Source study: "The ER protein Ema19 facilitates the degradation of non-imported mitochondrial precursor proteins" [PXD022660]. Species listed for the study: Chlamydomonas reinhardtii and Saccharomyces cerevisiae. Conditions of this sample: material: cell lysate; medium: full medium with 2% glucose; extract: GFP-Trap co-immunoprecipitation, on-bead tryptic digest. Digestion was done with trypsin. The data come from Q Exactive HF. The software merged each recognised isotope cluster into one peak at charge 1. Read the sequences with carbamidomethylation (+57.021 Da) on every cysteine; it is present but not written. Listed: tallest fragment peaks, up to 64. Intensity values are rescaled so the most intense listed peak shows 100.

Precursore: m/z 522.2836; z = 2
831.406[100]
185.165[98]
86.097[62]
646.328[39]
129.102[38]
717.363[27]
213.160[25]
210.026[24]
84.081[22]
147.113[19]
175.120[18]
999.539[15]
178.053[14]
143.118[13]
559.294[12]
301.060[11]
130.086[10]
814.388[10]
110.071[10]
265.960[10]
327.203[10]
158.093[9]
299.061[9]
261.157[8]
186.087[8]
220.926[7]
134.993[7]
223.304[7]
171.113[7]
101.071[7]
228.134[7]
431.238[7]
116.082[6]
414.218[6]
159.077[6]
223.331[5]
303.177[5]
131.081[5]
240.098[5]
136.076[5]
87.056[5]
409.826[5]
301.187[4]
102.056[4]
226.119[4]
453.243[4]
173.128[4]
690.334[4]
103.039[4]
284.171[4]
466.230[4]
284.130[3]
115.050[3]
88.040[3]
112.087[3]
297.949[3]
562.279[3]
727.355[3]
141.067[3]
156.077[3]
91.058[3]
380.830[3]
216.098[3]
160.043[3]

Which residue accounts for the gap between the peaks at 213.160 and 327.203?
Delta = 114.043; match: asparagine (N) (residue mass 114.043).

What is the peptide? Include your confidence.
VINASQQQR (99%)

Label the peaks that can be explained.
175.120 y1
303.177 y2
431.238 y3
559.294 y4
646.328 y5
717.363 y6
831.406 y7
213.160 b2
327.203 b3
158.093 y1-NH3
814.388 y7-NH3
185.165 a2
131.081 internal AS-CO
141.067 internal AS-H2O
159.077 internal AS
186.087 internal NA
216.098 internal SQ
228.134 internal IN
86.097 immonium L/I
87.056 immonium N
101.071 immonium Q
112.087 immonium R-NH3

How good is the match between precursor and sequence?
+0.7 ppm, based on a calculated m/z of 522.2833.

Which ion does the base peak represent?
The identity of the m/z 831.406 peak is y7: the last 7 residues (NASQQQR), charge 1+.

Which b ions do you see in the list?
b2 and b3.